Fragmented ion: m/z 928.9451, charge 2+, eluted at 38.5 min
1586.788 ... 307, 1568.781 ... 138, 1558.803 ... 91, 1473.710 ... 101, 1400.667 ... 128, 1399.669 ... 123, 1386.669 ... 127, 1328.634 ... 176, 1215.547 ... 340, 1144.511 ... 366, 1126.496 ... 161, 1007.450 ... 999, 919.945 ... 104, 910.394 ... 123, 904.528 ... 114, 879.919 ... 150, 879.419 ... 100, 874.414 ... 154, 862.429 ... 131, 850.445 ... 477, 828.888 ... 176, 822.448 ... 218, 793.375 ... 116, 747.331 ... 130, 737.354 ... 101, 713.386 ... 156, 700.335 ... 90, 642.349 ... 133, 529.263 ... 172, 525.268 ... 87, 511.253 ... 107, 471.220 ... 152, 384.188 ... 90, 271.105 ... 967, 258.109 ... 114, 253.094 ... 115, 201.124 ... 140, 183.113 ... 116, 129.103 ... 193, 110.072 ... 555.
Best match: VTAGEALAHPYFESLHD
Estimated confidence: confident
Monoisotopic mass: 1855.8741 Da
Explained intensity: 93%
Backbone bonds with an ion: 14 of 16
Protein: Mitogen-activated protein kinase 12 (MAPK12, P53778)
Protein positions: 300-316
Peak annotations: Imm-H at 110.072; b2-18 at 183.113; b2 at 201.124; y2-18 at 253.094; internal AGE at 258.109; y2 at 271.105; y3 at 384.188; y4 at 471.220; b6-18 at 511.253; b6 at 529.263; b7 at 642.349; y12^2 at 700.335; b8 at 713.386; b14^2 at 737.354; y6 at 747.331; y14^2 at 793.375; a9 at 822.448; y15^2 at 828.888; b9 at 850.445; b16^2 at 862.429; y16^2 at 879.419; y16^2 M+1 at 879.919; y7 at 910.394; precursor-18^2 at 919.945; y8 at 1007.450; y9-18 at 1126.496; y9 at 1144.511; y10 at 1215.547; y11 at 1328.634; b13 at 1386.669; y12 at 1399.669; y12 M+1 at 1400.667; b14 at 1473.710; a15 at 1558.803; b15-18 at 1568.781; b15 at 1586.788

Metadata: The sample under study is from Homo sapiens. Precursor fragmentation: HCD.